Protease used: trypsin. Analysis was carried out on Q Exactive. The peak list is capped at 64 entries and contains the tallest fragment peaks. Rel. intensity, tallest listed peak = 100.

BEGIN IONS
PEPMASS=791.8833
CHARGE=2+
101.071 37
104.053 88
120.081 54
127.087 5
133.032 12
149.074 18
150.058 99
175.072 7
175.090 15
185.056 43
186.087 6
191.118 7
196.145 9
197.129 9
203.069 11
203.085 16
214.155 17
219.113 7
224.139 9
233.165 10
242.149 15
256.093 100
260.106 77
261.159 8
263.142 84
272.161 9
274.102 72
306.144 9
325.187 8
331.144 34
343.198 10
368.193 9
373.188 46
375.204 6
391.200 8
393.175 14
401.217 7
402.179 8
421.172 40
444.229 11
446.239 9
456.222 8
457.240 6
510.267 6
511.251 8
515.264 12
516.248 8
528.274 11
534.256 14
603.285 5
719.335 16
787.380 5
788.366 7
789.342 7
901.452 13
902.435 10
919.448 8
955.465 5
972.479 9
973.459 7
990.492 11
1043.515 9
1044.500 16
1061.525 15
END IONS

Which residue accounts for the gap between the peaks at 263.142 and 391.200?
Subtraction gives 128.058, which matches the residue mass of glutamine (Q) (128.059).

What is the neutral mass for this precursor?
Evaluating 2 × (m/z − 1.00728) gives 1581.752 Da.

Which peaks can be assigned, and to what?
150.058,y1 +M
263.142,y2 +L
391.200,y3 +Q
203.069,b2 +DS
274.102,b3 +A
421.172,b4 +F
534.256,b5 +L
719.335,b7 +NA
919.448,b9 +SL
990.492,b10 +A
1061.525,b11 +A
373.188,y3-H2O
185.056,b2-H2O
256.093,b3-H2O
516.248,b5-H2O
789.342,b8-NH3
972.479,b10-H2O
973.459,b10-NH3
1043.515,b11-H2O
1044.500,b11-NH3
175.072,a2
393.175,a4
175.090,int(AM-CO)
186.087,int(NA)
191.118,int(AF-CO)
203.085,int(AM)
214.155,int(QL-CO)
219.113,int(AF)
233.165,int(FL-CO)
242.149,int(QL)
260.106,int(MQ)
261.159,int(FL)
272.161,int(ASL)
306.144,int(SAF)
331.144,int(AMQ)
343.198,int(ASLA)
375.204,int(FLN)
402.179,int(AAMQ)
444.229,int(AMQL)
446.239,int(AFLN)
101.071,Q immonium
104.053,M immonium
120.081,F immonium

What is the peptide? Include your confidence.
  DSAFLNASLAAMQLM - 99%

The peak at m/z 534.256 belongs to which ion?
At m/z 534.256: b5, corresponding to the first 5 residues (DSAFL), charge 1+.

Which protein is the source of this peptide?
Putative NAD(P)H nitroreductase YodC (yodC, P81102), residues 127 to 141.